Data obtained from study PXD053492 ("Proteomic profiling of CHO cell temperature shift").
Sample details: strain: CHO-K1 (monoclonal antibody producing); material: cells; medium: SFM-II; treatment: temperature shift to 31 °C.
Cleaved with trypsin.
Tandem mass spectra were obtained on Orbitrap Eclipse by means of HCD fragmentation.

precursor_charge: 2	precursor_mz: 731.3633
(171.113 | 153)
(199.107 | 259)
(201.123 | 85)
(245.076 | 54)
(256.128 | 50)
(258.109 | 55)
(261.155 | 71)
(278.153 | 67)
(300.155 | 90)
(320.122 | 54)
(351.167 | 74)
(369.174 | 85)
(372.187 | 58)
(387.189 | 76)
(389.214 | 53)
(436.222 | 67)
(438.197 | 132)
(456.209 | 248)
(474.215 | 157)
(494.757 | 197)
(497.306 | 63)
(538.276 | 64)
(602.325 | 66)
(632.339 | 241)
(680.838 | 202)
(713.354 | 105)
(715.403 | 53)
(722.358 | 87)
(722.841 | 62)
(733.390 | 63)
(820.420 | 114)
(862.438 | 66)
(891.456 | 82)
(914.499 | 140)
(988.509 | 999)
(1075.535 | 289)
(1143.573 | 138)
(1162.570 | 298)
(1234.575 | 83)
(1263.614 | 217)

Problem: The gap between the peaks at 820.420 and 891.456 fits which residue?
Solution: They sit 71.036 apart, and that matches alanine (A) (residue mass 71.037).

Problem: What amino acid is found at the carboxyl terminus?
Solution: Lysine, written K.

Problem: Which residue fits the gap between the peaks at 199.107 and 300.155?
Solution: Difference 101.048, in line with threonine (T) (residue mass 101.048).

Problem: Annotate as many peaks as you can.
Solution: 278.153 -> y(2) +MK, 436.222 -> y(4) +SA, 632.339 -> y(6) +PV, 733.390 -> y(7) +T, 820.420 -> y(8) +S, 891.456 -> y(9) +A, 988.509 -> y(10) +P, 494.757 -> y(10)++, 1075.535 -> y(11) +S, 538.276 -> y(11)++, 1162.570 -> y(12) +S, 1263.614 -> y(13) +T, 680.838 -> y(14)++ +P, 199.107 -> b(2) +TP, 300.155 -> b(3) +T, 387.189 -> b(4) +S, 474.215 -> b(5) +S, 369.174 -> b(4)-H2O, 456.209 -> b(5)-H2O, 171.113 -> a(2), 722.358 -> precursor-H2O++, 722.841 -> precursor-NH3++, 256.128 -> int(SPA)

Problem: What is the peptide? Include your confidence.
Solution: TPTSSPASTPVSAMK
Certainty: 0.99

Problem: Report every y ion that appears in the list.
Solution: y2, y4, y6, y7, y8, y9, y10, y11, y12, y13 and y14.

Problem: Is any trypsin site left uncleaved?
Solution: No missed sites.

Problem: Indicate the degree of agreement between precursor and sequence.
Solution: Calculated m/z: 731.3663; error: -4.1 ppm.